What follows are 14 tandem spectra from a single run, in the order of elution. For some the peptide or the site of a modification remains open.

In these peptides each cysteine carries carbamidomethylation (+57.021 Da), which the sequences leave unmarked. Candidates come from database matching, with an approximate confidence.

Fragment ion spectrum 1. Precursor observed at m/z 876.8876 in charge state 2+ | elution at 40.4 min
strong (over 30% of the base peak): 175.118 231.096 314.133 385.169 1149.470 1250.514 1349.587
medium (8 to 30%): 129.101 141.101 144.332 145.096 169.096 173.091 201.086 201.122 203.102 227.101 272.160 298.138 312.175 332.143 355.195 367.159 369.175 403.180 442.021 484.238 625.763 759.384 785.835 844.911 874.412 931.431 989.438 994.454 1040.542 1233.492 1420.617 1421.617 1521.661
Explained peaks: no ion series assigned
First choice: no peptide assigned

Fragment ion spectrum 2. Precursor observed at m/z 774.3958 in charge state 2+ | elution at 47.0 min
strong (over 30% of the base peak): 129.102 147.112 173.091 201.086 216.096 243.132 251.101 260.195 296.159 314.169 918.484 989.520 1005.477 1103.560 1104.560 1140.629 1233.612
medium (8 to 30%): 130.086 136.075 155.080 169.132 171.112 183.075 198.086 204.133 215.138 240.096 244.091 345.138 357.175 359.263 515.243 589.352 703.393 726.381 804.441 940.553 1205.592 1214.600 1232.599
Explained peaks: no ion series assigned
First choice: no confident match

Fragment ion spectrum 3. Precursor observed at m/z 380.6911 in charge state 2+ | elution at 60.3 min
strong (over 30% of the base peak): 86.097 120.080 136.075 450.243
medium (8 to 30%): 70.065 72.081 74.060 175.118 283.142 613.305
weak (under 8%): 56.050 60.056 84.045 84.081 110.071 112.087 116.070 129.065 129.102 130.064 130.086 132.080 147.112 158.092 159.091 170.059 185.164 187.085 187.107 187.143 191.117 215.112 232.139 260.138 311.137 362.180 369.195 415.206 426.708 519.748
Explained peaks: no ion series assigned
First choice: no reliable match

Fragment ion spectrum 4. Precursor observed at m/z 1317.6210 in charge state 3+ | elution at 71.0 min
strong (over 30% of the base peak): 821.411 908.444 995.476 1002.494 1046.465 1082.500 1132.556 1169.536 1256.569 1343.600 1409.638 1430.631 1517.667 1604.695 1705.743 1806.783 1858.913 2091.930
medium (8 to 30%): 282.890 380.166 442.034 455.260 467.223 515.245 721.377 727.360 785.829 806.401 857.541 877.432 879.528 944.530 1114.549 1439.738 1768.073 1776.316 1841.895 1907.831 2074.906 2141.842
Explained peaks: no ion series assigned
First choice: unidentified

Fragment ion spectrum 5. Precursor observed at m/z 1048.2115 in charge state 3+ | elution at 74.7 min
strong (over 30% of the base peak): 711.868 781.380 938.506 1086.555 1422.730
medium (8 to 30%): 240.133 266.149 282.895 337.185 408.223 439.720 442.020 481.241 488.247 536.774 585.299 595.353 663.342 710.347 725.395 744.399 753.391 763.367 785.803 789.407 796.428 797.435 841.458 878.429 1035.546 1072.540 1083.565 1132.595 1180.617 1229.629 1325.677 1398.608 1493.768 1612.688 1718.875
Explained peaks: no ion series assigned
First choice: not identified

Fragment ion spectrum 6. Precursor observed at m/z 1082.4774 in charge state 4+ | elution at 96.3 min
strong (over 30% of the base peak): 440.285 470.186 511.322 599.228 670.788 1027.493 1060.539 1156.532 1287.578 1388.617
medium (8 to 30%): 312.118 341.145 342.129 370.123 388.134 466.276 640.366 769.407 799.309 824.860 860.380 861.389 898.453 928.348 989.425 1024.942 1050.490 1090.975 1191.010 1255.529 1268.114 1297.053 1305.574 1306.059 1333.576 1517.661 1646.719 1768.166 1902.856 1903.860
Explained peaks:
440.285: y4
511.322: y5
640.366: y6
769.407: y7
898.453: y8
1027.493: y9
1156.532: y10
1287.578: y11
1388.617: y12
1517.661: y13
799.309: b7
928.348: b8
989.425: b19^2
1024.942: b20^2
312.118: b3-18
1297.053: b25-17^2
341.145: internal EPN
370.123: internal EEE-18
388.134: internal EEE
470.186: internal EPNE
599.228: internal PNEEE
First choice: EAEPNEEEPGGGDRGPEVQATTEETAQETMEEEEEAPVPK picked at isotope +1 (high)
Molecular formula: C176H273N47O78S
Matched intensity: 66%

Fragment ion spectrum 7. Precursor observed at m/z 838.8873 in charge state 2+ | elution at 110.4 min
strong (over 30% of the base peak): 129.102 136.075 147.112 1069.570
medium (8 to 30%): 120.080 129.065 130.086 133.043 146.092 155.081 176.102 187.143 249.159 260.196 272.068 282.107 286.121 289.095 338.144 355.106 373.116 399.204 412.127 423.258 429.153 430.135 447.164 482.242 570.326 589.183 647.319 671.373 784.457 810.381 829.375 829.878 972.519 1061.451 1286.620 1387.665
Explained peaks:
147.112: y1
260.196: y2
423.258: y3
570.326: y4
671.373: y5
784.457: y6
972.519: y8
1069.570: y9
1286.620: y11
1387.665: y12
289.095: b2
447.164: b4
129.102: y1-18
130.086: y1-17
272.068: b2-17
373.116: b3-17
429.153: b4-18
430.135: b4-17
589.183: b5-18
829.375: prec-18^2
155.081: internal PG
286.121: internal PGM
399.204: internal PGMI
647.319: internal PGMITF
120.080: imm F
133.043: imm C(cam)
136.075: imm Y
829.878: prec-18^2 M+1
First choice: QCTGCPGMITFYIK picked at isotope +1 (high)
Molecular formula: C73H114N18O21S3
Matched intensity: 76%

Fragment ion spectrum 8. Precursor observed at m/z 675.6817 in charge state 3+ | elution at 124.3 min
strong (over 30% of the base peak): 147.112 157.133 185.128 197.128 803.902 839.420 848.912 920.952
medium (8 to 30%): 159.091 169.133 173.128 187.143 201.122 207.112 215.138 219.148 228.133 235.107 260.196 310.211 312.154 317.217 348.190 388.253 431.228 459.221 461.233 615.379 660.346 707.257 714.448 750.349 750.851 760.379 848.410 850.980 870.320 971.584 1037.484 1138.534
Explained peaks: no ion series assigned
First choice: no peptide assigned

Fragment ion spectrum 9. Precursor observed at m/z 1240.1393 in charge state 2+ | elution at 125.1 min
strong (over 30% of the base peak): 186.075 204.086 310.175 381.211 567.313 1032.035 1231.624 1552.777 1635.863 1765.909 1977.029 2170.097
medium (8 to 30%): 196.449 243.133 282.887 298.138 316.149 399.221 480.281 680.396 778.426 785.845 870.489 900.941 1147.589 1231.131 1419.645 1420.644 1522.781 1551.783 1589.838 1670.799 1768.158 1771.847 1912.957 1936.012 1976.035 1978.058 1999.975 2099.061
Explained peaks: no ion series assigned
First choice: not identified

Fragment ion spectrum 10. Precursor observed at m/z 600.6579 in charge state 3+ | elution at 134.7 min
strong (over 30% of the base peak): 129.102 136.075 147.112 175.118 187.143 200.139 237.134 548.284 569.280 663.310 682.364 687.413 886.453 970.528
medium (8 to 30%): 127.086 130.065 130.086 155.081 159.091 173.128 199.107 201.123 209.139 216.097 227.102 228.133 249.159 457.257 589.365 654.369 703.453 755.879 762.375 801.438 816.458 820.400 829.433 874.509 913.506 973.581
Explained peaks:
175.118: y1
687.413: y6
816.458: y7
913.506: y8
457.257: y8^2
970.528: y9
569.280: b4
682.364: b5
829.433: b6
886.453: b7
654.369: a5
801.438: a6
159.091: imm W
First choice: REPWLFGPENTALIR picked at isotope +1 (high)
Molecular formula: C83H127N23O22
Matched intensity: 35%

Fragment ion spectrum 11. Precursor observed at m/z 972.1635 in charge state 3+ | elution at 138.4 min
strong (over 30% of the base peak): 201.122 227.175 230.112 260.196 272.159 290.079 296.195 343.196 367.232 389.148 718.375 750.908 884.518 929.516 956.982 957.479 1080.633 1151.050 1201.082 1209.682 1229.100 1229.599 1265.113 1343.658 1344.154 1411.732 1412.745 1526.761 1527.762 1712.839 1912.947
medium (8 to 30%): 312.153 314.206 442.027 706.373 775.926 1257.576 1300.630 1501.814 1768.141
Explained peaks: no ion series assigned
First choice: unassigned

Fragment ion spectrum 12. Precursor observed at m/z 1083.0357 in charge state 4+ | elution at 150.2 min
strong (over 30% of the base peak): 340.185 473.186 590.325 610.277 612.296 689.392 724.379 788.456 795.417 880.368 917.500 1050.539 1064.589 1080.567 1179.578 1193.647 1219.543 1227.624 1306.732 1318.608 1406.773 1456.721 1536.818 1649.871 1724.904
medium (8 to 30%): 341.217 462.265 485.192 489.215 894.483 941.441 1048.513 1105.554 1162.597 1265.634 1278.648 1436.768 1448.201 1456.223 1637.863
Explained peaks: no ion series assigned
First choice: no peptide assigned

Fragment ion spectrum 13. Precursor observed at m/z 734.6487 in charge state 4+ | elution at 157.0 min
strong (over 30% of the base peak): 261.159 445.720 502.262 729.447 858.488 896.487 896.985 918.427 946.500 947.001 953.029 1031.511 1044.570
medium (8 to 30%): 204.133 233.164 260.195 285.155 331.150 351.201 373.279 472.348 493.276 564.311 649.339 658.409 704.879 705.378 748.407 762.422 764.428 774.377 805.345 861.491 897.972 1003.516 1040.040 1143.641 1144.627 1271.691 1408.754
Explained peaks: no ion series assigned
First choice: none found

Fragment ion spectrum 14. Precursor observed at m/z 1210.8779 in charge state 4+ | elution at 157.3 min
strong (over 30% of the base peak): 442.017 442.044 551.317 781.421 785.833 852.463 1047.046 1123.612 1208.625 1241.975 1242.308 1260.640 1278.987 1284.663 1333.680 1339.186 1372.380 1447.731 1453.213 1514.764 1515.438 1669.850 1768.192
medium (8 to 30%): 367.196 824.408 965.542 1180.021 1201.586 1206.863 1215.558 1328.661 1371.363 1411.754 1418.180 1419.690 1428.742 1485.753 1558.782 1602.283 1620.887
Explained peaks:
1333.680: y11
First choice: QTKQFFLYSLHHFSPFLHPSCILTSLTLYLSLLSLQDECR (low); or VAESLDNIFQTGLVAYVDLDERAIDALREFNEEGALTVLQQFK (very low)
The evidence is split between these peptides.

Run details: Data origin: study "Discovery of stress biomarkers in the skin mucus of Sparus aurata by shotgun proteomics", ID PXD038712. In terms of species, the sample is from Sparus aurata. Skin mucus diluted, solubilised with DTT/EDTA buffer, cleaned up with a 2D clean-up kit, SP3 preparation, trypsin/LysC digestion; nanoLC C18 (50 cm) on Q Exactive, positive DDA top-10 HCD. Sample details: material: skin mucus; treatment: hypoxia. Proteolysis was carried out with trypsin. Spectra were acquired on Q Exactive.